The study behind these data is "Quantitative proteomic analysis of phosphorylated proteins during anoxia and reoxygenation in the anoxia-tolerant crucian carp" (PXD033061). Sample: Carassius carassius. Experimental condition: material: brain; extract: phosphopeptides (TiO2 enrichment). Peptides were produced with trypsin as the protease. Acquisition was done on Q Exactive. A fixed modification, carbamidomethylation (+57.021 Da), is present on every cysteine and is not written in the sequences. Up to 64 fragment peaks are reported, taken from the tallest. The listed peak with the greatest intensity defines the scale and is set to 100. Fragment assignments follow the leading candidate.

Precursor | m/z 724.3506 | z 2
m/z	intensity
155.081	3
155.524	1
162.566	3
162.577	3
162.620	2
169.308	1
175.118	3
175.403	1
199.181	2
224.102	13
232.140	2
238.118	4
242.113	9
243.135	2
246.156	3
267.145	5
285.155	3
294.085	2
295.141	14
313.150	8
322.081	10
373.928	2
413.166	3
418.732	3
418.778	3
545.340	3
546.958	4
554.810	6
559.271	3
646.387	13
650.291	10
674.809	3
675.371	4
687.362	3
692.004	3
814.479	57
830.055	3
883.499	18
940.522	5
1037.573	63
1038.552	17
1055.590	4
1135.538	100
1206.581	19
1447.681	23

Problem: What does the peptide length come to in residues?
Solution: 15 amino acid residues.

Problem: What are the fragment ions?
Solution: 155.081 = b2, 175.118 = y1, 224.102 = b3-H2O, 242.113 = b3, 246.156 = y2, 285.155 = a4, 295.141 = b4-H2O, 313.150 = b4, 322.081 = internal PGS[Phospho], 545.340 = y5, 554.810 = y12-H3PO4^2, 559.271 = y11-H2O^2, 646.387 = y6, 814.479 = y8, 883.499 = y9-H3PO4, 940.522 = y10-H3PO4, 1037.573 = y11-H3PO4, 1135.538 = y11, 1206.581 = y12, 1447.681 = prec

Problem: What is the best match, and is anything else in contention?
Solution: {"GPSAPGS[Phospho]PATSIVAR": "confident, 99%"}